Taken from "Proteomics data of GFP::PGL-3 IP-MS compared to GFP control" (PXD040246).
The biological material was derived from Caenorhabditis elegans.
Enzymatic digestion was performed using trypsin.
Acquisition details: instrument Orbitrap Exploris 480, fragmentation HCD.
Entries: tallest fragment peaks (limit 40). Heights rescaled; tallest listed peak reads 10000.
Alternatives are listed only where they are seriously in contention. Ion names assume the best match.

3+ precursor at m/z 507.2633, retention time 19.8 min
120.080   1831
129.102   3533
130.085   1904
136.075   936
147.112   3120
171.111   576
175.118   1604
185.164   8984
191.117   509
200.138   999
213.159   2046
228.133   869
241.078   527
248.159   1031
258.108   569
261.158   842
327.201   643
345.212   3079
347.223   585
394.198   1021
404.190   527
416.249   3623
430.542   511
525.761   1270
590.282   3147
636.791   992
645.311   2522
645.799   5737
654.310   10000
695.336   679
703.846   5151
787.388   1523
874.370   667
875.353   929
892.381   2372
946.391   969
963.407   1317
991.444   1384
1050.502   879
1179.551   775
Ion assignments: y11++ = 654.310 | a2+ = 185.164 | y11-NH3++ = 645.799 | y12++ = 703.846 | y4+ = 416.249 | y1-H2O+ = 129.102 | y10++ = 590.282 | y1+ = 147.112 | y3+ = 345.212 | y11-H2O++ = 645.311 | b2+ = 213.159 | y1-NH3+ = 130.085 | F immonium = 120.080 | y9++ = 525.761 | y2+ = 248.159 | internal-VQ-CO = 200.138 | y9+ = 1050.502 | internal-VQ = 228.133 | y10+ = 1179.551 | y12-NH3++ = 695.336 | y3-H2O+ = 327.201 | internal-QE = 258.108
Proposed sequence: IVQESERFDAPTK
Estimated confidence: 99%
Modifications: none
Molecular formula: C66H106N18O23
Error: +0.2 ppm
Source protein: Signal recognition particle subunit SRP68 (srpa-68, Q20822)
Location: 141-153
Taxon: Caenorhabditis elegans
Neutral mass: 1518.768 Da